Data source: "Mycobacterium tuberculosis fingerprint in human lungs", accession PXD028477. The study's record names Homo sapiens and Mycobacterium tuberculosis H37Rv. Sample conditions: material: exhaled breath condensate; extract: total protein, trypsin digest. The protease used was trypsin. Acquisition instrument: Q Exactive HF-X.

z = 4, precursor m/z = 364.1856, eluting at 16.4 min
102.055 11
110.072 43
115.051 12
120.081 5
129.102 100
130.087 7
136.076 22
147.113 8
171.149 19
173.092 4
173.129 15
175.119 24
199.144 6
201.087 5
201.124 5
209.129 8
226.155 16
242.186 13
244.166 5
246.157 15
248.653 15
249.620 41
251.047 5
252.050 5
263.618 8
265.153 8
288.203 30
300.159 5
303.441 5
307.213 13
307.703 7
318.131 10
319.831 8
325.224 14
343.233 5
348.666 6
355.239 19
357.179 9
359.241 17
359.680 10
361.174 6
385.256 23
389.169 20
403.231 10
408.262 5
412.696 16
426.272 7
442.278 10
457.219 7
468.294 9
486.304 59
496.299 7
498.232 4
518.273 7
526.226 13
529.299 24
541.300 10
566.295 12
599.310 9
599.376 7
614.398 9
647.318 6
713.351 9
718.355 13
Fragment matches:
mz,ion
175.12,y1
246.16,y2
359.24,y3
496.30,y4
248.65,y4++
599.31,y5
300.16,y5++
713.35,y6
357.18,y6++
457.22,y8++
226.16,b2
325.22,b3
426.27,b4
541.30,b5
348.67,y6-NH3++
412.70,y7-H2O++
209.13,b2-NH3
307.21,b3-H2O
408.26,b4-H2O
359.68,precursor-H2O++++
102.06,immonium E
110.07,immonium H
Top hit: KPVTDAENCHLAR (almost certain)
Chemical formula: C60H100N20O20S
Bond coverage: 10 of 12
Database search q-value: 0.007
From protein: Serotransferrin (TF, Q29443)